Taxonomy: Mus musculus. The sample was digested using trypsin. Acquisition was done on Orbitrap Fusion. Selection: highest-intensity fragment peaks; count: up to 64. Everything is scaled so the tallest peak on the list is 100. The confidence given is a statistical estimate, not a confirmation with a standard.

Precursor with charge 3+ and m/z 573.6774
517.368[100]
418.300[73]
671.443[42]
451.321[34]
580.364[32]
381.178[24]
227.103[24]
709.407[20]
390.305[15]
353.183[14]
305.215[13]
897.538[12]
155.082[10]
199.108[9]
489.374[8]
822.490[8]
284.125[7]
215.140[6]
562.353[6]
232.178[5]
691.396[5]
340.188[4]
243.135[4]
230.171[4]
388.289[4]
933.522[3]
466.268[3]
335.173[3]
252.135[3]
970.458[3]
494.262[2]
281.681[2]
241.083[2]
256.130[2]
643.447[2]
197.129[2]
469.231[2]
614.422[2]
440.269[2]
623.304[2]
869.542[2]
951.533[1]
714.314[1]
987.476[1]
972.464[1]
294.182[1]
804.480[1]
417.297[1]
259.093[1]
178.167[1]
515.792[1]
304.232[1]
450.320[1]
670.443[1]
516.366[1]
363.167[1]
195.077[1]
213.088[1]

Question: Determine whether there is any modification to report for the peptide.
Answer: Yes. Modification list: a TMTpro tag on the N-terminus and a TMTpro tag on K10.

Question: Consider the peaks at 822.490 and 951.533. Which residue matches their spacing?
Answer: Gap of 129.043 observed, consistent with residue mass 129.043 for glutamate (E).

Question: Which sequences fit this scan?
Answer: (+304.21)-LVPGPELEEK(+304.21) [99%]

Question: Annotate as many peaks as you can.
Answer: 155.082 [internal-PG], 197.129 [internal-VP], 199.108 [internal-PE-CO], 215.140 [internal-EL-CO], 227.103 [internal-PE], 241.083 [internal-EE-H2O], 243.135 [internal-EL], 252.135 [internal-PGP], 259.093 [internal-EE], 281.681 [y2-H2O^2+], 284.125 [internal-GPE], 305.215 [cleaved tag], 340.188 [internal-PEL], 381.178 [internal-PGPE], 390.305 [a1], 418.300 [b1], 451.321 [y1], 469.231 [internal-PELE], 489.374 [a2], 494.262 [internal-PGPEL], 515.792 [y6-H2O^2+], 517.368 [b2], 562.353 [y2-H2O], 580.364 [y2], 614.422 [b3], 623.304 [internal-PGPELE], 643.447 [a4], 671.443 [b4], 691.396 [y3-H2O], 709.407 [y3], 804.480 [y4-H2O], 822.490 [y4], 869.542 [a6], 897.538 [b6], 933.522 [y5-H2O], 951.533 [y5]

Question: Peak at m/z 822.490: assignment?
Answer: mz=822.490; ion=y4; description=the last 4 residues (LEEK), charge 1+

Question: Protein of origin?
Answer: SRC kinase signaling inhibitor 1 (Srcin1, A0A571BG39), residues 754 to 763.

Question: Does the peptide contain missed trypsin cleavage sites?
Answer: Count: 0.